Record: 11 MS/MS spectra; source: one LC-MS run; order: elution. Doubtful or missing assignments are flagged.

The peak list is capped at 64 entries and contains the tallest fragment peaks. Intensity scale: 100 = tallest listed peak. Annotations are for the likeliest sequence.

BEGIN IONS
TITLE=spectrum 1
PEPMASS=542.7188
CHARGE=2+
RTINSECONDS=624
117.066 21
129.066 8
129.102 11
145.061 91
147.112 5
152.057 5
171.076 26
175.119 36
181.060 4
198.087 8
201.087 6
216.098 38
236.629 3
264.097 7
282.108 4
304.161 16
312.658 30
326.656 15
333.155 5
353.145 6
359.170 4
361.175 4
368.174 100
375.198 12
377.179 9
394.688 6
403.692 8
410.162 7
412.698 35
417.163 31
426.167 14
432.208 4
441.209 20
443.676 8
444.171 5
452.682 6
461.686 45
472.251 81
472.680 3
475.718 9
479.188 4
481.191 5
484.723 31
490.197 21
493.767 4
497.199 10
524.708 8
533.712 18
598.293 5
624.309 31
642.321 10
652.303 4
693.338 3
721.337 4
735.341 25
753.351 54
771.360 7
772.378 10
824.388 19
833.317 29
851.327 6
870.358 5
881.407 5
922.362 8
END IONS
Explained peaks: 117.066 [a2]; 145.061 [b2]; 175.119 [y1]; 198.087 [b3-H2O]; 216.098 [b3]; 304.161 [y2]; 375.198 [y3]; 426.167 [y7-H2O++]; 461.686 [y8-H2O++]; 472.251 [y4]; 490.197 [y9-H2O++]; 533.712 [precursor-H2O++]; 642.321 [y6-H3PO4]; 771.360 [y7-H3PO4]; 851.327 [y7-H2O]; 922.362 [y8-H2O]
Sequence: SGAETS(ph)PAER (55%); SGAET(ph)SPAER (45%)
Protein: Neurofilament protein (NF220, Q25388) | Residues: 705-714

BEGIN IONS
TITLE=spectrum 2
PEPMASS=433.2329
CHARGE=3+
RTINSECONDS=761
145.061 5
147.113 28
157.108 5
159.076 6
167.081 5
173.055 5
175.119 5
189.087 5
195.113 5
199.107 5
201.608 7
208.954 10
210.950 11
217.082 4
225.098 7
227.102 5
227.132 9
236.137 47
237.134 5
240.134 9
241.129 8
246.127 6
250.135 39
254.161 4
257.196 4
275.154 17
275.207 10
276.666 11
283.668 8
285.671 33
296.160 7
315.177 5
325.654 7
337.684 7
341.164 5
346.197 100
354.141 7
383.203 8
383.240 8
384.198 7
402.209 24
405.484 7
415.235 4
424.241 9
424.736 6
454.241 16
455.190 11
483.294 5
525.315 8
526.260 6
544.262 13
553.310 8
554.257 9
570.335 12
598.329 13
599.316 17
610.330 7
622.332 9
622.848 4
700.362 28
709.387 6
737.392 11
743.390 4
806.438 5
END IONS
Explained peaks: 147.113 [y1]; 159.076 [b2]; 201.608 [b4++]; 241.129 [b5-H2O++]; 250.135 [b5++]; 315.177 [b3]; 354.141 [int(SEH)]; 383.240 [y3]; 384.198 [b4-H2O]; 402.209 [b4]; 455.190 [int(TSEH)]; 570.335 [a6]; 598.329 [b6]; 599.316 [y5]; 700.362 [y6]
Sequence: SARSPVTSEHVK (99%)
Modified residues: none | Calculated monoisotopic mass: 1296.6786 Da | Protein: Neurofilament protein (NF220, Q25388)

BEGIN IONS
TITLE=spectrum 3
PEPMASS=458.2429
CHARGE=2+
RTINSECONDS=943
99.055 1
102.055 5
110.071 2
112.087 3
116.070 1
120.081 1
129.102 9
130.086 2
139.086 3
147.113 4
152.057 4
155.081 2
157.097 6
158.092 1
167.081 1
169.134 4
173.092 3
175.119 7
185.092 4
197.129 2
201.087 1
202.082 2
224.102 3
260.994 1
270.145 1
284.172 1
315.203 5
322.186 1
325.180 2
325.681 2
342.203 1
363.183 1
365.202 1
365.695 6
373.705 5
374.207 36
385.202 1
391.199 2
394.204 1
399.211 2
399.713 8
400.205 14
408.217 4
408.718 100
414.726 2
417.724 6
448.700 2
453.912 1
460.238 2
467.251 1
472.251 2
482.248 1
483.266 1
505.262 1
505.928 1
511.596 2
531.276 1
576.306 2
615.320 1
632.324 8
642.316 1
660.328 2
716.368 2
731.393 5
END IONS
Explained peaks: 102.055 [imm(E)]; 129.102 [y1-H2O]; 130.086 [y1-NH3]; 147.113 [y1]; 157.097 [a2]; 167.081 [b2-H2O]; 185.092 [b2]; 315.203 [y3]; 414.726 [y8++]; 531.276 [y5]; 632.324 [y6]; 731.393 [y7]
Sequence: SPVTSEPAK (90%)
Modified residues: none | Calculated monoisotopic mass: 914.4709 Da | Protein: Neurofilament protein (NF220, Q25388) | Residues: 951-959

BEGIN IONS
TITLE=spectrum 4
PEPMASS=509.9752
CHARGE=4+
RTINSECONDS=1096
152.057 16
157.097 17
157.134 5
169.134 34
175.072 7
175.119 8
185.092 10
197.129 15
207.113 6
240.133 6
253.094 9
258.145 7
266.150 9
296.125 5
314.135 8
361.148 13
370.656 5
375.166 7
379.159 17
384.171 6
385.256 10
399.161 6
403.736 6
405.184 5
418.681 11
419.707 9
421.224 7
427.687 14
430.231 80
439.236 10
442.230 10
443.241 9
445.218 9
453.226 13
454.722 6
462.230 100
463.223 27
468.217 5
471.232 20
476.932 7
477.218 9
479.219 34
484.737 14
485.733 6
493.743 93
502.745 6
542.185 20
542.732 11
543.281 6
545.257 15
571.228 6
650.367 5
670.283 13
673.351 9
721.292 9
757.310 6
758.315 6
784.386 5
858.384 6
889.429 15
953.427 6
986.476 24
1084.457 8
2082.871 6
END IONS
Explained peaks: 175.072 [b2]; 258.145 [y2-H2O]; 296.125 [int(PSE-H2O)]; 314.135 [int(PSE)]; 379.159 [b7++]; 418.681 [b8-H2O++]; 427.687 [b8++]; 442.230 [int(PSEK)]; 445.218 [y8-H3PO4++]; 468.217 [b9-H2O++]; 477.218 [b9++]; 493.743 [y9-H3PO4++]; 542.185 [b5]; 542.732 [y9++]; 543.281 [y10-H3PO4++]; 545.257 [y5-H3PO4]; 670.283 [b6]; 673.351 [y6-H3PO4]; 757.310 [b7]; 889.429 [y8-H3PO4]; 953.427 [b9]; 986.476 [y9-H3PO4]; 1084.457 [y9]
Sequence: SSDHDKSPVPSEKAES(ph)EK (98%)
Modified residues: phosphorylation on S16 | Calculated monoisotopic mass: 2035.8736 Da | Protein: Neurofilament protein (NF220, Q25388) | Residues: 915-932

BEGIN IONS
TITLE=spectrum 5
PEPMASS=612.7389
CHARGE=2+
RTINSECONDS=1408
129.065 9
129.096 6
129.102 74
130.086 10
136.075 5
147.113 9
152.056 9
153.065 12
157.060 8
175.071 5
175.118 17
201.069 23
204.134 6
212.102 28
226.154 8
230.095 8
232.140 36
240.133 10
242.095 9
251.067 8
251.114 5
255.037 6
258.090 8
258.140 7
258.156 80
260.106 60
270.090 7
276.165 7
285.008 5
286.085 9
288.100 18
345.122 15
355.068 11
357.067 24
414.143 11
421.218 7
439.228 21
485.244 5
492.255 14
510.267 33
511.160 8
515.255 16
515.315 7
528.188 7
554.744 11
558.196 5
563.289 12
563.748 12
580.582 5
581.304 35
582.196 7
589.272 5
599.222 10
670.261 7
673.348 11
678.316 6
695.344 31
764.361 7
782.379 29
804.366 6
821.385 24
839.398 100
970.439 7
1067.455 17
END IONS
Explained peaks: 136.075 [imm(Y)]; 157.060 [b2-H3PO4]; 175.118 [y1]; 255.037 [b2]; 258.156 [y2-H2O]; 276.165 [y2]; 288.100 [b3-H3PO4]; 345.122 [b4-H3PO4]; 421.218 [y3-H2O]; 439.228 [y3]; 492.255 [y4-H2O]; 510.267 [y4]; 563.289 [y5-H2O]; 563.748 [precursor-H3PO4++]; 581.304 [y5]; 678.316 [y6-NH3]; 695.344 [y6]; 764.361 [y7-H2O]; 782.379 [y7]; 821.385 [y8-H2O]; 839.398 [y8]; 970.439 [y9]
Sequence: SS(ph)MGSNAAYTR (80%); S(ph)SMGSNAAYTR (15%)

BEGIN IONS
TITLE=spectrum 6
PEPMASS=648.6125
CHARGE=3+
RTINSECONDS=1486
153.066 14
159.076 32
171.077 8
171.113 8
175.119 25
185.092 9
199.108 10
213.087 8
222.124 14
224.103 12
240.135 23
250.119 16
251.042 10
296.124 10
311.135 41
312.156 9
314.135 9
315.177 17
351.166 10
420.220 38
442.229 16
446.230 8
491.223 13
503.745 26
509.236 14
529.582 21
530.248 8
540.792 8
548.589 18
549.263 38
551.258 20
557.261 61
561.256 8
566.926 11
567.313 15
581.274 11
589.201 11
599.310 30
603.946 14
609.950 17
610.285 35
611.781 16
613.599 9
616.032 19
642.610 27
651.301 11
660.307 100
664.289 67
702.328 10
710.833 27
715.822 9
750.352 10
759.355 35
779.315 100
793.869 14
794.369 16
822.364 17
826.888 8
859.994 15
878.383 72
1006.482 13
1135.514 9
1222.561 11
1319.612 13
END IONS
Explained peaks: 159.076 [b2]; 171.113 [int(PT-CO)]; 175.119 [y1]; 185.092 [int(PS)]; 199.108 [int(PT)]; 296.124 [int(PSE-H2O)]; 314.135 [int(PSE)]; 315.177 [y3-H2O]; 420.220 [y4]; 442.229 [int(PSEK)]; 503.745 [y9++]; 549.263 [y5]; 611.781 [y11++]; 642.610 [precursor-H2O+++]; 651.301 [y12-H2O++]; 660.307 [y12++]; 664.289 [y6]; 710.833 [y13++]; 750.352 [y14-H2O++]; 759.355 [y14++]; 779.315 [y7]; 793.869 [y15-H3PO4++]; 794.369 [y15-H3PO4++ M+1]; 878.383 [y8]; 1006.482 [y9]; 1135.514 [y10]; 1222.561 [y11]; 1319.612 [y12]
Sequence: SATS(ph)PTPSEKVDDESSAR (98%)
Modified residues: phosphorylation on S4 | Calculated monoisotopic mass: 1942.8157 Da | Protein: Neurofilament protein (NF220, Q25388) | Residues: 855-872

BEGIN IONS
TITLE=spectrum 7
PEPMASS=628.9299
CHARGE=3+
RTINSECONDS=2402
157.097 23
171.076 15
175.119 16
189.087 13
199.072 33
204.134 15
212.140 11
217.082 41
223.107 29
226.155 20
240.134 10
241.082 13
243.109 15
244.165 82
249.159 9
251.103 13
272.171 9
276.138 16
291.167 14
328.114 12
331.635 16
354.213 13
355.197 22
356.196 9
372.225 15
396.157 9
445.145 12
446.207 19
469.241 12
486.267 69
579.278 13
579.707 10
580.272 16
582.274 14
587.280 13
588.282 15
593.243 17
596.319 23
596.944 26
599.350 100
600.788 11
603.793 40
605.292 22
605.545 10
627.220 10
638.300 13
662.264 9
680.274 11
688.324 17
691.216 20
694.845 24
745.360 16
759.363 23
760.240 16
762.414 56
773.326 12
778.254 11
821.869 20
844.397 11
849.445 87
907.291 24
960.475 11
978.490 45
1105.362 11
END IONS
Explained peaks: 189.087 [int(SE-CO)]; 199.072 [int(SE-H2O)]; 212.140 [b2-CH4SO]; 217.082 [int(SE)]; 223.107 [int(SY-CO)]; 226.155 [y2-H2O]; 243.109 [int(NQ)]; 244.165 [y2]; 251.103 [int(SY)]; 276.138 [b2]; 354.213 [y3-H2O]; 355.197 [y3-NH3]; 372.225 [y3]; 445.145 [b7-H2O++]; 446.207 [b4-H3PO4]; 469.241 [y4-NH3]; 486.267 [y4]; 593.243 [b5-H3PO4]; 599.350 [y5]; 627.220 [b5-CH4SO]; 680.274 [b6-H3PO4]; 691.216 [b5]; 760.240 [b6-H2O]; 762.414 [y6]; 778.254 [b6]; 849.445 [y7]; 907.291 [b7]; 960.475 [y8-H2O]; 978.490 [y8]; 1105.362 [b9-H2O]
Sequence: KM(ox)S(ph)TM(ox)SEESYLNQPK (80%); KM(ox)ST(ph)M(ox)SEESYLNQPK (15%)
Protein: Myosin heavy chain V (MyoV, Q9U487) | Residues: 600-614

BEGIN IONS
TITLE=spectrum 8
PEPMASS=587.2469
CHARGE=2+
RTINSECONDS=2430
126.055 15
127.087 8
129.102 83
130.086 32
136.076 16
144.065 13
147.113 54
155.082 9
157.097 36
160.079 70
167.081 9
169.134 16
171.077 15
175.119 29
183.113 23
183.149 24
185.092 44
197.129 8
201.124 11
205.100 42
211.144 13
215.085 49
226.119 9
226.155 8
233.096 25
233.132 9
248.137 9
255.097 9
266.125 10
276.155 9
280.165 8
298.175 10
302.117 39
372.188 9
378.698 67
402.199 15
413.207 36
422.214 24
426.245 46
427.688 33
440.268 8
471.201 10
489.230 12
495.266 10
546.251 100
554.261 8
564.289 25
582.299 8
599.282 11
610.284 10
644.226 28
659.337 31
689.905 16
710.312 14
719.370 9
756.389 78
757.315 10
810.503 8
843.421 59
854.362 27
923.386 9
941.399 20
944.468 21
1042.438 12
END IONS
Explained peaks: 129.102 [y1-H2O]; 130.086 [y1-NH3]; 147.113 [y1]; 157.097 [int(SP-CO)]; 167.081 [int(SP-H2O)]; 183.149 [int(PI-CO)]; 185.092 [int(SP)]; 205.100 [a2]; 211.144 [int(PI)]; 215.085 [b2-H2O]; 233.096 [b2]; 276.155 [y2]; 280.165 [int(SPI-H2O)]; 298.175 [int(SPI)]; 302.117 [b3-H2O]; 378.698 [y8-H3PO4++]; 402.199 [y4-H3PO4]; 422.214 [y9-H3PO4++]; 427.688 [y8++]; 471.201 [y9++]; 489.230 [y5-H3PO4]; 546.251 [y6-H3PO4]; 644.226 [y6]; 659.337 [y7-H3PO4]; 756.389 [y8-H3PO4]; 757.315 [y7]; 843.421 [y9-H3PO4]; 854.362 [y8]; 923.386 [y9-H2O]; 941.399 [y9]; 944.468 [y10-H3PO4]; 1042.438 [y10]
Sequence: MTSPIGSGS(ph)EK (70%); MTSPIGS(ph)GSEK (25%)
Protein: Neurofilament protein (NF220, Q25388) | Residues: 715-725

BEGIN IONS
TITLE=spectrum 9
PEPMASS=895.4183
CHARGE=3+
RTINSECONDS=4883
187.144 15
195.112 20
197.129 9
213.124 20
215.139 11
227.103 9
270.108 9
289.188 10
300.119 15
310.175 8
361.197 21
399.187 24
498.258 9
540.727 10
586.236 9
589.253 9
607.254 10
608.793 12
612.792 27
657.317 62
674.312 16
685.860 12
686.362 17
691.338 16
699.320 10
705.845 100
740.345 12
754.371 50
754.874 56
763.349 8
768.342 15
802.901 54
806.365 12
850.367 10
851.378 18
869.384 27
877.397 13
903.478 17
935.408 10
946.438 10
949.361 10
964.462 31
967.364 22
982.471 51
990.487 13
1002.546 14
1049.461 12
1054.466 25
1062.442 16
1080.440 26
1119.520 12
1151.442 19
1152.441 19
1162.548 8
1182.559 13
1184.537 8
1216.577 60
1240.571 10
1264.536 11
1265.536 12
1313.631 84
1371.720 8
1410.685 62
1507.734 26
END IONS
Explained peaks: 187.144 [a2]; 195.112 [int(PP)]; 197.129 [b2-H2O]; 215.139 [b2]; 227.103 [int(PE)]; 586.236 [int(PTEEE)]; 608.793 [y12++]; 657.317 [y13++]; 674.312 [y7-NH3]; 691.338 [y7]; 699.320 [int(PTEEEL)]; 705.845 [y14++]; 740.345 [b7-H3PO4]; 754.371 [y15++]; 754.874 [y15++ M+1]; 802.901 [y16++]; 806.365 [y8]; 869.384 [b8-H3PO4]; 877.397 [y9]; 949.361 [b8-H2O]; 967.364 [b8]; 982.471 [b9-H3PO4]; 990.487 [y10]; 1062.442 [b9-H2O]; 1080.440 [b9]; 1119.520 [y11]; 1216.577 [y12]; 1313.631 [y13]; 1410.685 [y14]; 1507.734 [y15]
Sequence: TLS(ph)PTEEELPPPPPELADSNQGGTK (80%); TLSPT(ph)EEELPPPPPELADSNQGGTK (10%); T(ph)LSPTEEELPPPPPELADSNQGGTK (10%)
Protein: Discs large (Dlg, A0A8E6P5C4) | Residues: 97-121

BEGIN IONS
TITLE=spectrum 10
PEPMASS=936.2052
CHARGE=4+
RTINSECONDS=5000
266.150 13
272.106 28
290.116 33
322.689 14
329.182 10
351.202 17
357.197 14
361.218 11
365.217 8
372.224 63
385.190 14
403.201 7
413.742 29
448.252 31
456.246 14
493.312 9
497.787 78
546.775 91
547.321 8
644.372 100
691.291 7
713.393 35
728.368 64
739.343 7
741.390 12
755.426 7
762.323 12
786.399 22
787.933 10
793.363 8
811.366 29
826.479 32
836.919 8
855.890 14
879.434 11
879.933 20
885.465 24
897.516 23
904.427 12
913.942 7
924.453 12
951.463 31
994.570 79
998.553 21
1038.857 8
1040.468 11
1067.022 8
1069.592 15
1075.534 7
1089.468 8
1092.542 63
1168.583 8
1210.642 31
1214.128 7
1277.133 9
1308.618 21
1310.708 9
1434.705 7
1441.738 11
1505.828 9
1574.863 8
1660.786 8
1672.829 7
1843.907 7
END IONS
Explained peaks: 272.106 [b3-H2O]; 290.116 [b3]; 322.689 [y6++]; 329.182 [int(SLQ)]; 357.197 [y7-H3PO4++]; 361.218 [y3]; 385.190 [b4-H2O]; 403.201 [b4]; 413.742 [y8-H3PO4++]; 448.252 [y4]; 456.246 [int(PTEK)]; 497.787 [y10-H3PO4++]; 546.775 [y10++]; 547.321 [y5]; 644.372 [y6]; 691.291 [b6]; 713.393 [y7-H3PO4]; 762.323 [b7]; 793.363 [y7-H2O]; 811.366 [y7]; 826.479 [y8-H3PO4]; 836.919 [y16-H3PO4++]; 897.516 [y9-H3PO4]; 913.942 [b17-NH3++]; 924.453 [y8]; 994.570 [y10-H3PO4]; 1089.468 [b10]; 1092.542 [y10]; 1210.642 [y12-H3PO4]; 1214.128 [y23-H3PO4++]; 1308.618 [y12]; 1441.738 [y27-H3PO4++]; 1505.828 [y15-H3PO4]; 1672.829 [y16-H3PO4]
Sequence: AMSLQC(cam)APTEKPLSDTIKS(ph)PVVSEPAIS(ph)PVSSVR (95%)
Modified residues: carbamidomethylation on C6, phosphorylation on S19 and phosphorylation on S28 | Calculated monoisotopic mass: 3740.7807 Da | Protein: Neurofilament protein (NF220, Q25388) | Residues: 671-704

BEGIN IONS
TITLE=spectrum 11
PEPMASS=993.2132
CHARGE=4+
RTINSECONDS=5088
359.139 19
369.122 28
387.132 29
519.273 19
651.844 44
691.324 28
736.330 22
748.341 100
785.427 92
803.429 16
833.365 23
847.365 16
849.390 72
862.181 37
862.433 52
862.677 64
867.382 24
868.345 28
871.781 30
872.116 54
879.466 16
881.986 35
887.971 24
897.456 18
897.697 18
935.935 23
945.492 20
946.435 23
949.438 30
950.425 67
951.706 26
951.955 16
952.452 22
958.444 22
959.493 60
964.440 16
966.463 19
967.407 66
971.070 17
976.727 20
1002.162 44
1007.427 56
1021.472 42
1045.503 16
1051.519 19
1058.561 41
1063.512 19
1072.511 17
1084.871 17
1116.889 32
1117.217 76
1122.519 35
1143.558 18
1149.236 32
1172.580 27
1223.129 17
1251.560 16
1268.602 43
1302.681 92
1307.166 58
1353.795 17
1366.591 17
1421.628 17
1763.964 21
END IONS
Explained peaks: 519.273 [y4]; 691.324 [y6]; 748.341 [y7]; 849.390 [y8]; 887.971 [b17-H3PO4++]; 950.425 [y9]; 1021.472 [y10]; 1045.503 [b9]; 1122.519 [y11]; 1251.560 [y12]; 1366.591 [y13]
Sequence: LPLS(ph)SQNKPNPVLSESTLSSISDEDETATTGGDNVMR (35%); LPLSS(ph)QNKPNPVLSESTLSSISDEDETATTGGDNVMR (30%); LPLSSQNKPNPVLS(ph)ESTLSSISDEDETATTGGDNVMR (10%); LPLSSQNKPNPVLSES(ph)TLSSISDEDETATTGGDNVMR (5%)
Protein: Kinesin-like protein unc-104 (B6RJZ4) | Residues: 1501-1537

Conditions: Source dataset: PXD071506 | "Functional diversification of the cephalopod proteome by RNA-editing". Organisms in this study: Homo sapiens and Doryteuthis pealeii. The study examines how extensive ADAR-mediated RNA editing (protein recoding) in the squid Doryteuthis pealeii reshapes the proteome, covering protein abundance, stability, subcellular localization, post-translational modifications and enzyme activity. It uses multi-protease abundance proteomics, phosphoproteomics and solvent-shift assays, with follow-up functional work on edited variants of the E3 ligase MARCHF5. The proteins had been digested by trypsin. Instrument = Orbitrap Exploris 480; fragmentation = HCD.